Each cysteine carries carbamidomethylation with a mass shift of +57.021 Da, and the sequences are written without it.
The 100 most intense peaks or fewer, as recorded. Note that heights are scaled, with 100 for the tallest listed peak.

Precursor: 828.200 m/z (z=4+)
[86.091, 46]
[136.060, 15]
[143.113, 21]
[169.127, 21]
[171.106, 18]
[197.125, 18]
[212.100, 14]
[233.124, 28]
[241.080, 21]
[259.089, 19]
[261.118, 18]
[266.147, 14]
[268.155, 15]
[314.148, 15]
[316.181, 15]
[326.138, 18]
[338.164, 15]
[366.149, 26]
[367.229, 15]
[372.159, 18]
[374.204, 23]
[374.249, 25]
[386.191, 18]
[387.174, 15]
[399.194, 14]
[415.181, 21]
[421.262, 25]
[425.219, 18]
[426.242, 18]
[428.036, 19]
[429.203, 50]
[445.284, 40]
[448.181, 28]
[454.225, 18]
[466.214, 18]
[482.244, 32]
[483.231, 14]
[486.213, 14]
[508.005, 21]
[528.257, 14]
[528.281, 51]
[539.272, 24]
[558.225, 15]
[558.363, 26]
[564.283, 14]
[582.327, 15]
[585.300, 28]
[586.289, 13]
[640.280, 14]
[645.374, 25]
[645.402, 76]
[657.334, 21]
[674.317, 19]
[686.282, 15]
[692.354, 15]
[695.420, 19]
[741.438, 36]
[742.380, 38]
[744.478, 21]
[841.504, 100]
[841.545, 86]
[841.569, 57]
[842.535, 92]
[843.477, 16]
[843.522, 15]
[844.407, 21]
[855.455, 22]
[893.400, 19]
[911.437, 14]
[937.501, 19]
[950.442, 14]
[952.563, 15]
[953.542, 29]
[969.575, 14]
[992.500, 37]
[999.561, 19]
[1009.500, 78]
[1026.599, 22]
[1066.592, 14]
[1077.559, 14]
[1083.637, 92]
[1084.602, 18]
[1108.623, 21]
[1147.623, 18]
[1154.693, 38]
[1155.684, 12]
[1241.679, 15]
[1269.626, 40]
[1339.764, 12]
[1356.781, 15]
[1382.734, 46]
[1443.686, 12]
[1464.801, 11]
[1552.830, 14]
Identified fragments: 445.284 -> y4; 558.363 -> y5 +L; 645.402 -> y6 +S; 744.478 -> y7 +V; 841.504 -> y8 +P; 421.262 -> y8²⁺; 969.575 -> y9 +Q; 1026.599 -> y10 +G; 1083.637 -> y11 +G; 1241.679 -> y13 +SA; 429.203 -> b4; 528.257 -> b5 +V; 585.300 -> b6 +G; 1009.500 -> b10; 1269.626 -> b12 +PY; 1552.830 -> b15 +IVA; 952.563 -> y9-NH3; 1066.592 -> y11-NH3; 1382.734 -> y28-H2O²⁺; 893.400 -> b9-NH3; 314.148 -> int(AGGQ); 415.181 -> int(EEVG); 425.219 -> int(PNNV); 582.327 -> int(PVSLAN)
Best hit: GIEEVGPNNVPYIVATITSNSAGGQPVSLANLK
Probability correct: 90%
Modifications: none
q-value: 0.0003
Species: Escherichia coli
Neutral mass: 3308.771 Da
Residues whose order the peaks leave open: G1-E4, P7-V10, P11-Y12, I13-A15, T16-N20, S21-A22, A30-K33

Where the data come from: This sample is of Escherichia coli origin. Experimental condition: extract: phosphopeptide enrichment. Enzyme: trypsin. Data acquired on TripleTOF 5600.